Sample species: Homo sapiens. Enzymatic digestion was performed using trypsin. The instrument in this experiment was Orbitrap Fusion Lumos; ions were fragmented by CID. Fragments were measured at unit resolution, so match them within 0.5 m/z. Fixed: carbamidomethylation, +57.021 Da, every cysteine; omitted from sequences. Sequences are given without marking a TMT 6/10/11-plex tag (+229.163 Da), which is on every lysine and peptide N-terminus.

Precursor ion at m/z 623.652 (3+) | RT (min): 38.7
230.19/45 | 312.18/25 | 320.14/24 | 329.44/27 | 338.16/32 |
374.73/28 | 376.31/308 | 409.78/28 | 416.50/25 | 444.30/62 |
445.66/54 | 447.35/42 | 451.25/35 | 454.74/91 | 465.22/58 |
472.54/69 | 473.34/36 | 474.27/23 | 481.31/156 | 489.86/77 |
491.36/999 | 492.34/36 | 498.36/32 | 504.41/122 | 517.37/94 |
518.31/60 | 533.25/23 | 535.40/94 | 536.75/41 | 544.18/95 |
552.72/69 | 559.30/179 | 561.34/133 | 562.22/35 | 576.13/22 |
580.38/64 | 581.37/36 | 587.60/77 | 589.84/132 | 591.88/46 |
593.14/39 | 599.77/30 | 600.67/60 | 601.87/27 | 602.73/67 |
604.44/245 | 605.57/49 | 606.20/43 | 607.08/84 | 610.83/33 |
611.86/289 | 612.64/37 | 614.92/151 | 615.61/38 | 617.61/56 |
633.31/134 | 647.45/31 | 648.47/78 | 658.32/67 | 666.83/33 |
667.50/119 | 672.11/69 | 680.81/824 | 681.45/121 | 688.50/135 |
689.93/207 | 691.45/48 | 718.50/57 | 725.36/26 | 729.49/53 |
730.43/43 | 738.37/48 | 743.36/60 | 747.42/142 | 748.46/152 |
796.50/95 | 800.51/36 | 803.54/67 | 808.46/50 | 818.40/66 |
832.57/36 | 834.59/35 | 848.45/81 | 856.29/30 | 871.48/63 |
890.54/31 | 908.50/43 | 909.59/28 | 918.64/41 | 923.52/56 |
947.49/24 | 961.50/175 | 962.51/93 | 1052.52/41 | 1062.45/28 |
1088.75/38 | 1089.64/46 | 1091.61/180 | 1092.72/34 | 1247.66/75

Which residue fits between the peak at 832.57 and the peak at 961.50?
The peaks are 128.93 apart, matching glutamate (E) with residue mass 129.04.

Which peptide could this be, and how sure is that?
{"SSLSNNECGSLDK": 0.99}

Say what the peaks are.
y1 = 376.31 | y2 = 491.36 | y4 = 691.45 | y5 = 748.46 | y6 = 908.50 | y6^2+ = 454.74 | b3 = 517.37 | b5 = 718.50 | b6 = 832.57 | b7 = 961.50 | b7^2+ = 481.31 | b8^2+ = 561.34 | b9^2+ = 589.84 | b11^2+ = 689.93 | b12^2+ = 747.42 | b11-18^2+ = 680.81 | y3 or b4 = 604.44 | y9^2+ or b10^2+ = 633.31 | y2 isotope = 492.34 | y6 isotope = 909.59 | b7 isotope = 962.51

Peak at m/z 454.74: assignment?
m/z 454.74 is y6^2+: the last 6 residues (CGSLDK), charge 2+.

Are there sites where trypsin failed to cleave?
There are none.

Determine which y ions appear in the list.
y1, y2, y4, y5 and y6.